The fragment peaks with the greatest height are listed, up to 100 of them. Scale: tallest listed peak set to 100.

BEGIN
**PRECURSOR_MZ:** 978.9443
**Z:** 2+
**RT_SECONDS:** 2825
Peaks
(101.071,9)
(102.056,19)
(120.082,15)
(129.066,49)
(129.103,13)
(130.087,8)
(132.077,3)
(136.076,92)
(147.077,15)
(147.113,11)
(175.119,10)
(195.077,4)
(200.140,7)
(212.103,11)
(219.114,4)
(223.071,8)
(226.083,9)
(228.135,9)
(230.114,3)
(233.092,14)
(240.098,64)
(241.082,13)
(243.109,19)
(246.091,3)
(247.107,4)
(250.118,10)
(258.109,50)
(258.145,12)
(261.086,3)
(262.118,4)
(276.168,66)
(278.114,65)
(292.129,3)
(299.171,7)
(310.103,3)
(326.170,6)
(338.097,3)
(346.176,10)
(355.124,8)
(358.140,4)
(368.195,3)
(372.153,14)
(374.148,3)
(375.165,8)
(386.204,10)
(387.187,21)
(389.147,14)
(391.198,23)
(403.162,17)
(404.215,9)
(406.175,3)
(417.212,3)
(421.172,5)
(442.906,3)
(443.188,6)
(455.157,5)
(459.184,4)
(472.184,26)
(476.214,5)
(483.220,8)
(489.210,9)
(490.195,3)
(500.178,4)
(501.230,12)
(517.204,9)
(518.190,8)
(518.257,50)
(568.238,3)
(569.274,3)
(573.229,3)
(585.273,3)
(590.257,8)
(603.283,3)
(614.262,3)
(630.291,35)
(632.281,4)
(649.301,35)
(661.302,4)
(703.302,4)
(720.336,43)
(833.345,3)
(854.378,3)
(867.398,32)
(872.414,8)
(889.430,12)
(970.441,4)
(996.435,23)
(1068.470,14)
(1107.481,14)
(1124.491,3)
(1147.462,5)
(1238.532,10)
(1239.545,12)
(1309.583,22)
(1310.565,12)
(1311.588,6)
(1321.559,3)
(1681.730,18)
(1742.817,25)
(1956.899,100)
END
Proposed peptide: EQYNLANQEFAMNQEK (very high)
Chemical formula: C83H125N23O30S
Calculated monoisotopic mass: 1955.8683 Da
Precursor error: +2.9 ppm
Bonds covered: 10 of 15
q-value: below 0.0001
Precursor neutral mass: 1955.874 Da
Order not fixed by the main ion series: E1-Q2, N4-L5, A6-E9
Matched peaks: 147.11 is y1 +K, 404.22 is y3 +QE, 518.26 is y4 +N, 649.30 is y5 +M, 720.34 is y6 +A, 867.40 is y7 +F, 1309.58 is y11, 258.11 is b2 +EQ, 421.17 is b3 +Y, 1681.73 is b14, 129.10 is y1-18, 130.09 is y1-17, 258.15 is y2-18, 386.20 is y3-18, 387.19 is y3-17, 501.23 is y4-17, 703.30 is y6-17, 1107.48 is y9-17, 240.10 is b2-18, 241.08 is b2-17, 403.16 is b3-18, 517.20 is b4-18, 518.19 is b4-17, 630.29 is b5-18, 102.06 is a1, 230.11 is a2, 200.14 is int. NL-28, 219.11 is int. FA, 228.14 is int. NL, 243.11 is int. NQ, 246.09 is int. MN, 250.12 is int. YN-28, 278.11 is int. YN, 292.13 is int. QY, 299.17 is int. NLA, 372.15 is int. NQE, 374.15 is int. MNQ, 391.20 is int. YNL, 406.18 is int. QYN, 443.19 is int. ANQE, 476.21 is int. QEFA, 101.07 is imm. Q, 120.08 is imm. F, 136.08 is imm. Y

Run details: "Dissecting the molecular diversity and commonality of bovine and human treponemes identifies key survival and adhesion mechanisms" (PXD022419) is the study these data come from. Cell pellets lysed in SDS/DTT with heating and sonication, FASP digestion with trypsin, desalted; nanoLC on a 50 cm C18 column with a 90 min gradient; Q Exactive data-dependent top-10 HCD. The sample: material: cell pellet. Peptides were generated by digestion with trypsin. Instrument | Q Exactive.